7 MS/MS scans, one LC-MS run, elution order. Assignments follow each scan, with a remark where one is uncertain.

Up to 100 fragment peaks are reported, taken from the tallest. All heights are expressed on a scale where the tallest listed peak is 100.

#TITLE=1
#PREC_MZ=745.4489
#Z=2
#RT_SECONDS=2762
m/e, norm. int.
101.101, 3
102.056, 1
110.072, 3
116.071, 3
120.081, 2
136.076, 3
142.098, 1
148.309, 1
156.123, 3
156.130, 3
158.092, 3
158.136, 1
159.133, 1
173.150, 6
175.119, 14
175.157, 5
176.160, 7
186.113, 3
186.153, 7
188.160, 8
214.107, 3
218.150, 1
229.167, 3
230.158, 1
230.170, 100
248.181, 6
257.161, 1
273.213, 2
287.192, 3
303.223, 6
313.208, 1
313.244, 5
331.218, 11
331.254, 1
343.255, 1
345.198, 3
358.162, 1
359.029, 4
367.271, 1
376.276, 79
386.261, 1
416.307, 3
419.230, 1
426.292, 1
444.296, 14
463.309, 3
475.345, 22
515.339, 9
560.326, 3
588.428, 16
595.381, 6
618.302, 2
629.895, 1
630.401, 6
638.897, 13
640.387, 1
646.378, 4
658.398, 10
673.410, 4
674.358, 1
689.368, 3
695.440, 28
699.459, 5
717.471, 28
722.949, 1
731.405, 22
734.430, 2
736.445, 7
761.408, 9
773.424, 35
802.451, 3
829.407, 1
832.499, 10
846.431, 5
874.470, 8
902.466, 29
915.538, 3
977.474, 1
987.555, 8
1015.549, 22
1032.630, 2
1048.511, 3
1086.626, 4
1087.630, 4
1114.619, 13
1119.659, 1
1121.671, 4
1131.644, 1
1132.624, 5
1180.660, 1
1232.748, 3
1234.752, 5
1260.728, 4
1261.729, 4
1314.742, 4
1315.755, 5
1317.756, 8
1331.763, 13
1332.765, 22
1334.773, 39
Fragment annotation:
- 376.276: y1 +K(tmt)
- 475.345: y2 +V
- 588.428: y3 +L
- 717.471: y4 +E
- 832.499: y5 +D
- 343.255: b1 +(tmt)-L
- 658.398: b3 +SK(succ)
- 773.424: b4 +D
- 902.466: b5 +E
- 1015.549: b6 +L
- 1114.619: b7 +V
- 699.459: y4-H2O
- 640.387: b3-H2O
- 630.401: a3
- 874.470: a5
- 987.555: a6
- 1086.626: a7
- 736.445: p-H2O(2+)
- 358.162: internal-DEL
- 102.056: immonium E
- 230.170: intact tag
- 1087.630: a7 iso1
Putative IDs:
1. (tmt)-LSK(succ)DELVK(tmt)	good
Formula: C61[13C]8H118N12[15N]2O21
Calculated mass: 1488.8805 Da
Cleavages seen: 6 of 7
From protein: Collagen alpha-1(VI) chain (Col6a1, Q04857)
Residues: 644-651
Species: Mus musculus
Precursor neutral mass: 1488.883 Da

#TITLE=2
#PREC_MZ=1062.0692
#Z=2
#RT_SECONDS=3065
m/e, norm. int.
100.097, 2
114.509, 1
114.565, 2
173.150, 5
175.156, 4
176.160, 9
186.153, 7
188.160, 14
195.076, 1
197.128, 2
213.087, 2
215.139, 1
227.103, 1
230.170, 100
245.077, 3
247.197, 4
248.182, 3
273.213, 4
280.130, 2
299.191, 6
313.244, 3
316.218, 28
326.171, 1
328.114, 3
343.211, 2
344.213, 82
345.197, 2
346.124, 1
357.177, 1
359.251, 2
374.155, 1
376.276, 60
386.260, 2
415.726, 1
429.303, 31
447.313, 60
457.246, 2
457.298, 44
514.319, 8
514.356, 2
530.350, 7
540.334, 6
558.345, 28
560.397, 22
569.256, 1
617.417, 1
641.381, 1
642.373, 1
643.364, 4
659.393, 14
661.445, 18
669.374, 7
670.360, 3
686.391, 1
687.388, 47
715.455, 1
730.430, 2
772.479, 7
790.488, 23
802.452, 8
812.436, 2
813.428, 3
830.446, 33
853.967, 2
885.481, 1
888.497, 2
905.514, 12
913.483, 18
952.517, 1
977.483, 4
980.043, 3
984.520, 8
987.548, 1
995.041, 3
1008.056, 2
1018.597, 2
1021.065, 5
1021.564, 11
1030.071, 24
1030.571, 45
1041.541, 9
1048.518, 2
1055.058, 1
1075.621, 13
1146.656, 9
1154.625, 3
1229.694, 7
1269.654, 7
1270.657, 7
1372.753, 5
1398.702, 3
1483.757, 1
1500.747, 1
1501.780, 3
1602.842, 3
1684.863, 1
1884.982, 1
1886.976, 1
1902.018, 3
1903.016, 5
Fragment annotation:
- 376.276: y1 +K(tmt)
- 447.313: y2 +A
- 560.397: y3 +I
- 661.445: y4 +T
- 790.488: y5 +E
- 905.514: y6 +D
- 1018.597: y7 +L
- 1075.621: y8 +G
- 1146.656: y9 +A
- 344.213: b1 +(tmt)-N
- 457.298: b2 +L
- 558.345: b3 +T
- 687.388: b4 +E
- 830.446: b5 +E(me)
- 977.483: b6 +M(ox)
- 1048.518: b7 +A
- 359.251: y1-NH3
- 772.479: y5-H2O
- 1229.694: y10-CH4SO
- 1372.753: y11-CH4SO
- 1602.842: y13-CH4SO
- 540.334: b3-H2O
- 669.374: b4-H2O
- 670.360: b4-NH3
- 812.436: b5-H2O
- 913.483: b6-CH4SO
- 984.520: b7-CH4SO
- 1041.541: b8-CH4SO
- 1154.625: b9-CH4SO
- 1269.654: b10-CH4SO
- 1398.702: b11-CH4SO
- 316.218: a1
- 429.303: a2
- 530.350: a3
- 659.393: a4
- 802.452: a5
- 1030.071: p-CH4SO(2+)
- 197.128: internal-LT-H2O
- 215.139: internal-LT
- 245.077: internal-DE
- 328.114: internal-DET-H2O
- 346.124: internal-DET
- 357.177: internal-AGLD
- 374.155: internal-TEE(me)
- 230.170: intact tag
- 1030.571: p-CH4SO(2+) iso1
- 1270.657: b10-CH4SO iso1
Putative IDs:
1. (tmt)-NLTEE(me)M(ox)AGLDETIAK(tmt)	good
Formula: C85[13C]8H157N19[15N]2O32S
Calculated mass: 2122.1233 Da
Cleavages seen: 14 of 14
Precursor neutral mass: 2122.124 Da

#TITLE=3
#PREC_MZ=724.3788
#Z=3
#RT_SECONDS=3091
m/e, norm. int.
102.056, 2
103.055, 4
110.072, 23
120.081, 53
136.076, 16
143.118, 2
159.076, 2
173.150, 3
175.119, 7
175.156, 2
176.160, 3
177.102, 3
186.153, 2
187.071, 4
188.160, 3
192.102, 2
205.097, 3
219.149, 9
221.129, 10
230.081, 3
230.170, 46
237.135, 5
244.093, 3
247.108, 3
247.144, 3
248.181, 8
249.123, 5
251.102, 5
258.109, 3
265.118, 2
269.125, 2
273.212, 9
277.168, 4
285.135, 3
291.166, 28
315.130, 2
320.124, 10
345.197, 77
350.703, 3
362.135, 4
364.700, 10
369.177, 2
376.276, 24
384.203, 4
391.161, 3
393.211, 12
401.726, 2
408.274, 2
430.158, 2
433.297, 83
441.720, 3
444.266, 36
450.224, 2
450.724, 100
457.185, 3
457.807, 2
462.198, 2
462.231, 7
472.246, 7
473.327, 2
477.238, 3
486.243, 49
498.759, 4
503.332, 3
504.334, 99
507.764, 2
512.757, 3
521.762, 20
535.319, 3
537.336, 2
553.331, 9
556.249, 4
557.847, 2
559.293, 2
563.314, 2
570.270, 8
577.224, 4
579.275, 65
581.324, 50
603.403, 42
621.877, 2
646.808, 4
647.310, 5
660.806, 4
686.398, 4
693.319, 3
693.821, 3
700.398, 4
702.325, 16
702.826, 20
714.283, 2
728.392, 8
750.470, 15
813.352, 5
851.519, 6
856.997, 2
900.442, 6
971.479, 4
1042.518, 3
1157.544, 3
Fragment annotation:
- 376.276: y1 +K(tmt)
- 433.297: y2 +G
- 504.334: y3 +A
- 603.403: y4 +V
- 750.470: y5 +F
- 851.519: y6 +T
- 345.197: b1 +(tmt)-N(deam)
- 444.266: b2 +V
- 581.324: b3 +H
- 291.166: b3(2+)
- 728.392: b4 +F
- 364.700: b4(2+)
- 393.211: b5(2+) +G
- 900.442: b6 +D
- 450.724: b6(2+)
- 971.479: b7 +A
- 486.243: b7(2+)
- 1042.518: b8 +A
- 521.762: b8(2+)
- 1157.544: b9 +D
- 579.275: b9(2+)
- 660.806: b10(2+) +Y
- 563.314: b3-H2O
- 384.203: b5-H2O(2+)
- 441.720: b6-H2O(2+)
- 477.238: b7-H2O(2+)
- 512.757: b8-H2O(2+)
- 570.270: b9-H2O(2+)
- 702.325: b11-H2O(2+)
- 553.331: a3
- 700.398: a4
- 159.076: internal-DA-CO
- 177.102: internal-FG-CO
- 187.071: internal-DA
- 205.097: internal-FG
- 219.149: internal-FV-CO
- 221.129: internal-TF-CO
- 237.135: internal-VH
- 244.093: internal-GDA
- 247.108: internal-YT-H2O
- 247.144: internal-FV
- 249.123: internal-TF
- 258.109: internal-DAA
- 265.118: internal-YT
- 285.135: internal-HF
- 315.130: internal-GDAA
- 320.124: internal-FGD
- 391.161: internal-FGDA
- 457.185: internal-HFGD
- 110.072: immonium H
- 120.081: immonium F
- 136.076: immonium Y
- 230.170: intact tag
- 702.826: b11-H2O(2+) iso1
Putative IDs:
1. (tmt)-N(deam)VHFGDAADYTFVAGK(tmt)	firm
Formula: C94[13C]8H149N21[15N]2O29
Calculated mass: 2170.1101 Da
Cleavages seen: 15 of 15
From protein: Titin (Ttn, A2ASS6)
Residues: 3035-3050
Species: Mus musculus
Precursor neutral mass: 2170.115 Da

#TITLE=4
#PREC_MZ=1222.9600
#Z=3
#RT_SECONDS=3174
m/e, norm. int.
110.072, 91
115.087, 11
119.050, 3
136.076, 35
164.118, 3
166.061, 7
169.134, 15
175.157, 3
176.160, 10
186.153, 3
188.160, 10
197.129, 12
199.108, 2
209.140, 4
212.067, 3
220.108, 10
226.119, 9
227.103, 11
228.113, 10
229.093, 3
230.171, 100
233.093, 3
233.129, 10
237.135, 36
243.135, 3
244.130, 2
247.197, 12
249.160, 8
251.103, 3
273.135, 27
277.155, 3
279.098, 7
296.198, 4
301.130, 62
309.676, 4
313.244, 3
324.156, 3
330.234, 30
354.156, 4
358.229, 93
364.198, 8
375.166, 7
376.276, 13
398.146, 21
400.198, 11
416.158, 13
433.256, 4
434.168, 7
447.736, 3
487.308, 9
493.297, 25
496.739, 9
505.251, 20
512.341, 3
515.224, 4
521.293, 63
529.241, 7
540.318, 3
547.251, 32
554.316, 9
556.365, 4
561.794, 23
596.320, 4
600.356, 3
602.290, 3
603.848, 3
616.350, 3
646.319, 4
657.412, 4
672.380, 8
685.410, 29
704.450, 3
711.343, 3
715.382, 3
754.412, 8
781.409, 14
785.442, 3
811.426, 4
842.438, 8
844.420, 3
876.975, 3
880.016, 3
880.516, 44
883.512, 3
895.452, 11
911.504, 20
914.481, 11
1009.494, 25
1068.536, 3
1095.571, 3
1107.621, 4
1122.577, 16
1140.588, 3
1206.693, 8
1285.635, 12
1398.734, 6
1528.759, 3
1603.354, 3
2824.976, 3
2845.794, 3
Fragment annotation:
- 547.251: y4
- 646.319: y5 +V
- 842.438: y7 +PV
- 1068.536: y9 +PE
- 876.975: y13(2+)
- 358.229: b1 +(tmt)-Q
- 521.293: b2 +Y
- 781.409: b4 +PY
- 895.452: b5 +N
- 1009.494: b6 +N
- 1122.577: b7 +L
- 1285.635: b8 +Y
- 1398.734: b9 +L
- 529.241: y4-H2O
- 330.234: a1
- 493.297: a2
- 296.198: internal-PVV
- 324.156: internal-PEP
- 375.166: internal-PYN
- 400.198: internal-VHY
- 416.158: internal-HYD
- 433.256: internal-PVVH
- 515.224: internal-VHYD
- 556.365: internal-PTK(tmt)
- 596.320: internal-PVVHY
- 602.290: internal-PYNNL
- 685.410: internal-PTK(tmt)E
- 711.343: internal-PVVHYD
- 911.504: internal-PTK(tmt)EPE
- 110.072: immonium H
- 136.076: immonium Y
- 230.171: intact tag
Putative IDs:
1. (tmt)-QYPYNNLYLERGGDPTK(tmt)EPEPVVHYDI at M+2	firm
Formula: C162[13C]8H252N38[15N]2O50
Calculated mass: 3663.8615 Da
Cleavages seen: 13 of 26
From protein: NADH dehydrogenase [ubiquinone] 1 beta subcomplex subunit 8, mitochondrial (Ndufb8, Q9D6J5)
Residues: 160-186
Species: Mus musculus
Precursor neutral mass: 3665.858 Da (M+2 peak)

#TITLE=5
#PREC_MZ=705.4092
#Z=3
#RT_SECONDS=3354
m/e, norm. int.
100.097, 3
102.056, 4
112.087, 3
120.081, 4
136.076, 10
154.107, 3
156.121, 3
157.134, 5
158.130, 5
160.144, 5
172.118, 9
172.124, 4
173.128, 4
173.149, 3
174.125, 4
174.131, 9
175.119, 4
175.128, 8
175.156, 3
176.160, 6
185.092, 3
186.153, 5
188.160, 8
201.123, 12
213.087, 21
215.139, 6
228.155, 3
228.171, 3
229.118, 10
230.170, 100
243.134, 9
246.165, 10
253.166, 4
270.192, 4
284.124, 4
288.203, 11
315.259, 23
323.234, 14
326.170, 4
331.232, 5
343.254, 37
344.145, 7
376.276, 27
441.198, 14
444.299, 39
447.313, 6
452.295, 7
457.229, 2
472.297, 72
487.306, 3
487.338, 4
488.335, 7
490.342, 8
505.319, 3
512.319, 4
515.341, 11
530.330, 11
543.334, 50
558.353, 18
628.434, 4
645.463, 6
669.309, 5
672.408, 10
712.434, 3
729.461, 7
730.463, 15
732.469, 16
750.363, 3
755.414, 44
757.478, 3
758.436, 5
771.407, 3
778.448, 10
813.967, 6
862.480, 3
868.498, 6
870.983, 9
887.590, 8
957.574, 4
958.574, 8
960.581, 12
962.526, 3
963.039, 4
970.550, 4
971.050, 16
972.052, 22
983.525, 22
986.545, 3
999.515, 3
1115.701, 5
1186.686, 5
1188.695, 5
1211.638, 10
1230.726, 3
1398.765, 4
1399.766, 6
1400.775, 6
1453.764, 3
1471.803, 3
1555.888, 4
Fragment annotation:
- 376.276: y1 +K(tmt)
- 645.463: y3 +LR
- 323.234: y3(2+)
- 887.590: y5 +LE
- 444.299: y5(2+)
- 1115.701: y7 +LD
- 558.353: y7(2+)
- 1230.726: y8 +D
- 672.408: y9(2+) +I
- 343.254: b1 +(tmt)-L
- 472.297: b2 +E
- 543.334: b3 +A
- 771.407: b5 +P(ox)D
- 999.515: b7 +ID
- 628.434: y3-NH3
- 757.478: y4-NH3
- 315.259: a1
- 515.341: a3
- 344.145: internal-DID
- 457.229: internal-DIDL
- 512.319: internal-LELR
- 102.056: immonium E
- 112.087: immonium R-NH3
- 230.170: intact tag
Putative IDs:
1. (tmt)-LEAP(ox)DIDLDLELRK(tmt)	fair
Precursor neutral mass: 2113.206 Da

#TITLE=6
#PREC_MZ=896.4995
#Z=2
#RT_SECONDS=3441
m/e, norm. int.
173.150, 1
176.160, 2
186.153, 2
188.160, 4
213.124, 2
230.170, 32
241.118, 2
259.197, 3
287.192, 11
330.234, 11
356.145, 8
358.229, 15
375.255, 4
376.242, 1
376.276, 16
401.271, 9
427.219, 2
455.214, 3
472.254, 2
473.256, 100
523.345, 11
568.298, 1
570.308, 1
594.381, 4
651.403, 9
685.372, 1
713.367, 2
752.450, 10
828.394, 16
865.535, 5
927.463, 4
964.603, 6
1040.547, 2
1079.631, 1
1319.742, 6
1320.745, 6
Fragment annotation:
- 376.276: y1 +K(tmt)
- 523.345: y2 +F
- 594.381: y3 +A
- 651.403: y4 +G
- 752.450: y5 +T
- 865.535: y6 +I
- 964.603: y7 +V
- 1079.631: y8 +D
- 1319.742: y10 +PE(me)
- 287.192: b1 +(tmt)-G
- 358.229: b2 +A
- 473.256: b3 +D
- 570.308: b4 +P
- 713.367: b5 +E(me)
- 828.394: b6 +D
- 927.463: b7 +V
- 1040.547: b8 +I
- 259.197: a1
- 330.234: a2
- 685.372: a5
- 213.124: internal-PE(me)-CO
- 241.118: internal-PE(me)
- 356.145: internal-DPE(me)
- 455.214: internal-PE(me)DV
- 568.298: internal-PE(me)DVI
- 230.170: intact tag
- 1320.745: y10 iso1
Putative IDs:
1. (tmt)-GADPE(me)DVITGAFK(tmt)	good
Formula: C75[13C]8H132N16[15N]2O25
Calculated mass: 1790.9820 Da
Cleavages seen: 12 of 12
Precursor neutral mass: 1790.984 Da

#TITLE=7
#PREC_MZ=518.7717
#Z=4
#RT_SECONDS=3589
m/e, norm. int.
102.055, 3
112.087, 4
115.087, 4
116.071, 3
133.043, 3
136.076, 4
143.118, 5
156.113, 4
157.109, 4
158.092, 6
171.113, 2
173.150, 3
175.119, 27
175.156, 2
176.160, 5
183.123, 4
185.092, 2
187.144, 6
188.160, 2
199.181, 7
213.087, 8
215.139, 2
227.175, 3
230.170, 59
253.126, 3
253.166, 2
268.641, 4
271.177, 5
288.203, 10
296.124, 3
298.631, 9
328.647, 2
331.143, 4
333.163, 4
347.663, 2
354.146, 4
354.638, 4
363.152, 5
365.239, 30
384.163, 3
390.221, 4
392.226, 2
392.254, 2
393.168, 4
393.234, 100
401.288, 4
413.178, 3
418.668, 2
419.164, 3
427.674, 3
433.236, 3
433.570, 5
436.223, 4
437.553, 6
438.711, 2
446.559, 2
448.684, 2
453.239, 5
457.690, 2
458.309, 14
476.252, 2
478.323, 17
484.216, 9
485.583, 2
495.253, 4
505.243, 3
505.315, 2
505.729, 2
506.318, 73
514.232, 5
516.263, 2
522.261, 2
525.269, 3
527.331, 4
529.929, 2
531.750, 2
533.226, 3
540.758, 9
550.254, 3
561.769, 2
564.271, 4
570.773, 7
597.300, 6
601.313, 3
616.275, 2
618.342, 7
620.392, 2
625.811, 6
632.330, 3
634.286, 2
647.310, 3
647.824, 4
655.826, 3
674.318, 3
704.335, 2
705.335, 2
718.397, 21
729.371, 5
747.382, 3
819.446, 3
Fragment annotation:
- 175.119: y1 +R
- 288.203: y2 +L
- 401.288: y3 +L
- 458.309: y4 +G
- 618.342: y5 +C(cam)
- 393.168: y6(2+) +E(ca)
- 457.690: y7(2+) +E
- 514.232: y8(2+) +L
- 570.773: y9(2+) +L
- 393.234: b1 +(tmt)-Y
- 506.318: b2 +L
- 718.397: b4 +PD
- 819.446: b5 +T
- 157.109: y1-H2O
- 158.092: y1-NH3
- 271.177: y2-NH3
- 601.313: y5-NH3
- 384.163: y6-H2O(2+)
- 448.684: y7-H2O(2+)
- 561.769: y9-H2O(2+)
- 365.239: a1
- 478.323: a2
- 143.118: internal-GL-CO
- 171.113: internal-GL
- 185.092: internal-PD-CO
- 187.144: internal-TL-CO
- 199.181: internal-LL-CO
- 213.087: internal-PD
- 215.139: internal-TL
- 227.175: internal-LL
- 331.143: internal-C(cam)GL
- 102.055: immonium E
- 112.087: immonium R-NH3
- 133.043: immonium C(cam)
- 136.076: immonium Y
- 230.170: intact tag
Putative IDs:
1. (tmt)-YLPDTLLLEEC(cam)GLLR with a calcium ion in place of two protons (+37.947 Da); the site is not settled	good
From protein: Catechol O-methyltransferase (Comt, O88587)
Residues: 190-204
Species: Mus musculus
Precursor neutral mass: 2071.058 Da

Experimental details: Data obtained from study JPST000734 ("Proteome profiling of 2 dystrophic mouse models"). Sample origin: Mus musculus. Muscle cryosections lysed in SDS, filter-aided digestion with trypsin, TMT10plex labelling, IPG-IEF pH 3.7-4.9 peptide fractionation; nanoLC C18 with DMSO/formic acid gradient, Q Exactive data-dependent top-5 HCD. Sample details: strain: C57BL/6 background; material: tibialis anterior muscle; health: mixed: healthy and Duchenne muscular dystrophy models; time: 16 weeks of age; multiplexed genotypes: wild type, mdx, mdx52 (3 mice each); fraction: IEF fraction 26. Digestion of the proteins employed trypsin. Setup: Q Exactive, HCD.